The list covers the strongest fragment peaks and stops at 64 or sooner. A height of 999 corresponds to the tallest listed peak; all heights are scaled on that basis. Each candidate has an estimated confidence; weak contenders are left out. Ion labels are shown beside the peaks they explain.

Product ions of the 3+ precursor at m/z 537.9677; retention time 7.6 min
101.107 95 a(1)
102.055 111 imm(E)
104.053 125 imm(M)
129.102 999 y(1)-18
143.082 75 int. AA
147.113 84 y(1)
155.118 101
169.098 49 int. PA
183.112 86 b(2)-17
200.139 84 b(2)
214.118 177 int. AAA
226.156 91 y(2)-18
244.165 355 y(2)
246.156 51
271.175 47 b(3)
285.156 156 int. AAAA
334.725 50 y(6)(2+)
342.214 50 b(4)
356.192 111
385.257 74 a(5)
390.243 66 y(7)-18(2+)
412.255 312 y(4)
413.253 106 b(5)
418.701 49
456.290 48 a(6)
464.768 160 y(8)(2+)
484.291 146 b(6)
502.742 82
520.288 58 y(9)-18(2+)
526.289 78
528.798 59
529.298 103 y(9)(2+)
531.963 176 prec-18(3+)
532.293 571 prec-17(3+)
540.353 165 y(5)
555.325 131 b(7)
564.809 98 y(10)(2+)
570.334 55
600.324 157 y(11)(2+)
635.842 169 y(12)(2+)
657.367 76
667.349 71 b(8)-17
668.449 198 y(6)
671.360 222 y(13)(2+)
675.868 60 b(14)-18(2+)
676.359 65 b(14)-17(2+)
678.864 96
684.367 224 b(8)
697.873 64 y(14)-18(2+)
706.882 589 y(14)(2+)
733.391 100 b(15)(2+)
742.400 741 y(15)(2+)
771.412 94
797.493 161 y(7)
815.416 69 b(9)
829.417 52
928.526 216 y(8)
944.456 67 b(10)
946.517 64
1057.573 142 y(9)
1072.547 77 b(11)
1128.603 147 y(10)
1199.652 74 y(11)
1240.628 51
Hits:
#1 KAAAAAAEMEKKPAPK 0.99
Modifications: none
Formula: C70H122N20O21S
Precursor mass error: -0.1 ppm
Matched intensity: 89%

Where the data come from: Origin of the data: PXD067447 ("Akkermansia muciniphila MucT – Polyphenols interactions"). Biological source: Akkermansia muciniphila ATCC BAA-835. Experimental condition: strain: MucT (ATCC BAA-835); material: cells; medium: basal medium; treatment: vehicle control; time: 21 h. The proteins underwent trypsin digestion. The peptide ions were fragmented by HCD; the mass spectrometer was Orbitrap Exploris 480.